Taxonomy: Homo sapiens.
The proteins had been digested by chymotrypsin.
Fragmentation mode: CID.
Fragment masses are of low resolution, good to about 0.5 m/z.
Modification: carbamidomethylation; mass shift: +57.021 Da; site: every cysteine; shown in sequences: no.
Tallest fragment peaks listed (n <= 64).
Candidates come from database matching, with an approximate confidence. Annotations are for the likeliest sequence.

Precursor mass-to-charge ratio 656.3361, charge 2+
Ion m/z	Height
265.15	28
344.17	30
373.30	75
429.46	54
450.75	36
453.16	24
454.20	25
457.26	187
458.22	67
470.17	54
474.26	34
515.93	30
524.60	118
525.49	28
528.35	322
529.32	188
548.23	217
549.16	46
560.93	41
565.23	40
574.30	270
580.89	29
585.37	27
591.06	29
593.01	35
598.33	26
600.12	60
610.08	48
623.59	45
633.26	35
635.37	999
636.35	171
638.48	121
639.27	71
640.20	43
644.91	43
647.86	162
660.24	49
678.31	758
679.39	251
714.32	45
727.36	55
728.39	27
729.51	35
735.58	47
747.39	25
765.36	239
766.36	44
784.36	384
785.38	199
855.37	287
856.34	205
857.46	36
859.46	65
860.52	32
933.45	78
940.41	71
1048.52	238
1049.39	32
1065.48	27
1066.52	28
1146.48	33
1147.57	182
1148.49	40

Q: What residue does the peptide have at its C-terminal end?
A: Phenylalanine, symbol F.

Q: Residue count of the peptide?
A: The peptide has 12 residues.

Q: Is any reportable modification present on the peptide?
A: None to report.

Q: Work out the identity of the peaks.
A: 344.17 is b3; 453.16 is y4; 457.26 is b4; 458.22 is b4 iso1; 528.35 is b5; 600.12 is y5; 784.36 is y7; 785.38 is y7 iso1; 855.37 is y8; 859.46 is b8; 860.52 is b8 iso1; 1065.48 is y10

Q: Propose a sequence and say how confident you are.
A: VFPIAPSFADTF
Est. probability: 99%
Could also be: none close

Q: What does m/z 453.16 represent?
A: The peak at m/z 453.16 belongs to y4, i.e. the last 4 residues (ADTF), charge 1+.

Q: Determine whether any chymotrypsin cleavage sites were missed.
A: 1 altogether: after F8.

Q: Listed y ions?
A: y4, y5, y7, y8 and y10.